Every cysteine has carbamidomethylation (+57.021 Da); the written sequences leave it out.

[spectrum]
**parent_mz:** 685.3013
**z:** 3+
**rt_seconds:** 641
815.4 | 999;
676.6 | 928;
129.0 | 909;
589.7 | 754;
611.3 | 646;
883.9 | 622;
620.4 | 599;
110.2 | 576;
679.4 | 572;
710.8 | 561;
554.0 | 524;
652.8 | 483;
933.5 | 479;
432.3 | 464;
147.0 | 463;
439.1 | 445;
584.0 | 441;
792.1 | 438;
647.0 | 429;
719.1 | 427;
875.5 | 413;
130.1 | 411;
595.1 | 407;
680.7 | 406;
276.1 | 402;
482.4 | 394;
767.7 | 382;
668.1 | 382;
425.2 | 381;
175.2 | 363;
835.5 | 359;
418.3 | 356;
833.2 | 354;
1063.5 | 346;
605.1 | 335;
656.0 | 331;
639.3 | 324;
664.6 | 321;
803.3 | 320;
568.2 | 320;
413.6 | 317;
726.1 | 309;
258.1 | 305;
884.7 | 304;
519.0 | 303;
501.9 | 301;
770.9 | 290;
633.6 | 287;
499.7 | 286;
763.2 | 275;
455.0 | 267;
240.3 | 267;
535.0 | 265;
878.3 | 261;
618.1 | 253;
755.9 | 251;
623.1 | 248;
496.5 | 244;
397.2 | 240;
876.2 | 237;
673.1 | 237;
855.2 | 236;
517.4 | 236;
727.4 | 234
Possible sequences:
  STVHGIMHENDAQDQDEK, near certain, 99%
Mods: none; Monoisotopic mass: 2052.8807 Da; Precursor mass error: +0.7 ppm; Intensity explained: 44%; Cleavages seen: 15 of 17; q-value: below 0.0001; Measured neutral mass: 2052.882 Da; Order not shown by the fragments: S1-T2, Q15-D16
Peak assignments:
110.2 → imm. H
129.0 → y1-H2O
147.0 → y1
276.1 → y2
397.2 → a4
425.2 → b4
432.3 → b8^2
482.4 → b5
496.5 → b9^2
519.0 → y4
554.0 → b10^2
589.7 → y15^3
595.1 → b6
611.3 → b11^2
647.0 → b12^2
664.6 → y11^2
679.4 → precursor-H2O^3
710.8 → b13^2
726.1 → b7
815.4 → y14^2
833.2 → y7
883.9 → y15^2
933.5 → y16^2

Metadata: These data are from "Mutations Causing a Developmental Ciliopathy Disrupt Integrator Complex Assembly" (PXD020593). The study covers Drosophila melanogaster and Homo sapiens. Recorded for this sample: strain: S2. enzyme=trypsin. Instrument used: Orbitrap Fusion. MS2 resolution: low (0.5 m/z tolerance).